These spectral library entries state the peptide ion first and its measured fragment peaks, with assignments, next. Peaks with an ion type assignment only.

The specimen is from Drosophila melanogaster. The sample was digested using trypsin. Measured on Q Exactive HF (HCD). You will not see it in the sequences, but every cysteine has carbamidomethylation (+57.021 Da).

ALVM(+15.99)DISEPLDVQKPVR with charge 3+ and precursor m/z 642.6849
157.134 634 a2+
175.119 205 y1+
183.112 86 IS-H2O internal
185.129 480 b2+
201.124 234 IS internal
217.082 85 SE internal
229.119 79 DI internal
247.111 88 VM(+15.99) internal
263.070 278 M(+15.99)D internal
284.197 166 b3+
326.172 183 PLD internal
362.139 229 VM(+15.99)D internal
371.240 332 y3+
376.154 239 M(+15.99)DI internal
499.337 202 y4+
526.318 795 y9++
581.837 106 y10-H2O++
627.396 245 y5+
634.358 246 y11++
690.901 90 y12++
726.466 267 y6+
748.412 192 y13++
821.929 81 y14++
841.492 346 y7+
954.582 103 y8+
1051.629 999 y9+
1180.672 130 y10+
1267.704 298 y11+
Match confidence: secure

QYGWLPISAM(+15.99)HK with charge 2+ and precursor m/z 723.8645
110.072 105 immonium H
129.102 85 y1-H2O+
147.113 108 y1+
159.092 430 immonium W
173.129 201 IS-CO internal
201.124 107 IS internal
244.109 242 GW internal
264.134 304 a2+
274.121 114 b2-H2O+
275.102 78 b2-NH3+
284.172 127 y2+
292.129 135 b2+
349.150 179 b3+
407.174 109 YGW internal
431.210 102 y3+
517.221 123 b4-H2O+
518.205 261 b4-NH3+
525.278 106 y5-CH4SO+
589.280 167 y5+
630.305 112 b5-H2O+
631.299 76 b5-NH3+
714.862 91 parent-H2O++
735.416 681 y7-CH4SO+
799.414 999 y7+
848.500 152 y8-CH4SO+
912.501 154 y8+
1155.603 142 y10+
Match confidence: secure

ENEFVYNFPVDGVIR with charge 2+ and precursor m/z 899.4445
136.075 136 immonium Y
175.119 174 y1+
226.082 195 b2-H2O+
244.092 150 b2+
277.117 128 EF internal
278.115 45 YN internal
288.203 58 y2+
355.126 413 b3-H2O+
373.135 330 b3+
391.161 119 NEF internal
444.293 670 y4+
492.208 49 a4+
502.193 210 b4-H2O+
520.202 116 b4+
559.321 47 y5+
755.442 761 y7+
902.508 348 y8+
1016.554 526 y9+
1162.595 49 y10-NH3+
1179.615 999 y10+
1278.695 325 y11+
1425.736 120 y12+
Match confidence: secure

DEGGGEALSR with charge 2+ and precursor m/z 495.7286
86.097 697 immonium L/I
88.040 86 a1+
102.055 109 immonium E
175.119 330 y1+
217.082 828 a2+
245.077 336 b2+
446.271 179 y4+
632.344 117 y6+
689.354 131 y7+
746.380 999 y8+
Match confidence: secure